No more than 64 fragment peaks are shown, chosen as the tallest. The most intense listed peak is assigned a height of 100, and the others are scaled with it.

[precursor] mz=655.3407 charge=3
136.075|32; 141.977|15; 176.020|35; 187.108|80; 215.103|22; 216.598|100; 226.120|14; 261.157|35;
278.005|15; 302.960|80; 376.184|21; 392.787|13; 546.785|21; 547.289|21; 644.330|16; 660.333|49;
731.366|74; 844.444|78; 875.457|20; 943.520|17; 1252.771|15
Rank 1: DVKDGKYSQVLANGLDNK
Conf.: probable, 90%
Other contenders: n/a
Modified residues: none | Elemental formula: C84H138N24O30 | Monoisotopic mass: 1963.0011 Da | Precursor mass error: -0.4 ppm | Matched intensity: 57% | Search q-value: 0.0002 | Source protein: Small ribosomal subunit protein uS13 (RPS18, P62269) | Location: 89-106 | Taxon: Homo sapiens | Precursor neutral mass: 1963.000 Da
Fragment assignments:
136.08: imm Y
187.11: a2
215.10: b2
261.16: y2
376.18: y3
644.33: b12-NH3 2+
660.33: y6
731.37: y7
844.44: y8
875.46: y16 2+
943.52: y9

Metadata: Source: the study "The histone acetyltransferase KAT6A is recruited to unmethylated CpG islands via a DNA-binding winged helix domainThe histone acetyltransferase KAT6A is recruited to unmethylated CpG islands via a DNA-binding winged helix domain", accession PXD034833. Taxonomy: Homo sapiens. Experimental condition: strain: HEK293; material: cells; extract: FLAG immunoprecipitation. Proteins were subjected to digestion with trypsin. Spectra from Q Exactive HF, fragmentation method HCD.